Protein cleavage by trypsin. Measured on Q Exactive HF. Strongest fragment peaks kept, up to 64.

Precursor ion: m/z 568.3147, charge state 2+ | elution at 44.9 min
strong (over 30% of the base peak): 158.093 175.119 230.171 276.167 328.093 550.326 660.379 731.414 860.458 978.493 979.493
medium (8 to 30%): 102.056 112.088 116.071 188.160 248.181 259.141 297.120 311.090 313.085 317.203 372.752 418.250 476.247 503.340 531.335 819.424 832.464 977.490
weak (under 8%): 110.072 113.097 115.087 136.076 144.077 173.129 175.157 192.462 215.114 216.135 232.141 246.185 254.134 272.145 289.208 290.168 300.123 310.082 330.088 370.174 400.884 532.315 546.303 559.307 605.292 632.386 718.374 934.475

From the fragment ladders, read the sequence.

The precursor, m/z 568.3147 with charge state 2+, has neutral mass 1134.615 Da.

y series, C-terminal end first, starting from the mass of water plus a proton (19.018):
y1 175.119: +156.101 = R
y2 276.167: +101.048 = T
y4 476.247: +200.080 = maybe A + E; order not shown
y5 605.292: +129.045 = E
y6 718.374: +113.082 = L/I
y7 819.424: +101.050 = T
Intact peptide (MH+) less the final y ion: 316.20 = S with the terminal +229.16

b series, reading in from the N-terminus, initial value a proton (1.007):
b1 317.203: +316.196 = S with the terminal +229.16
b2 418.250: +101.047 = T
b3 531.335: +113.085 = L/I
b4 660.379: +129.044 = E
b5 731.414: +71.035 = A
b6 860.458: +129.044 = E
From the end of the b ladder to the whole peptide (MH+, less water): 257.15 = maybe R + T; order not shown

This spectrum was matched to (tmt)-STLEAETR, which has a computed mass of 1134.608 Da. Telling L from I takes more than these masses.

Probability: 0.99
Peak assignments:
- 102.06: E immonium
- 112.09: R-NH3 immonium
- 158.09: y1-NH3
- 175.12: y1
- 230.17: whole tag
- 259.14: y2-NH3
- 276.17: y2
- 289.21: a1
- 317.20: b1
- 418.25: b2
- 476.25: y4
- 503.34: a3
- 531.34: b3
- 559.31: prec-H2O++
- 605.29: y5
- 632.39: a4
- 660.38: b4
- 718.37: y6
- 731.41: b5
- 819.42: y7
- 832.46: a6
- 860.46: b6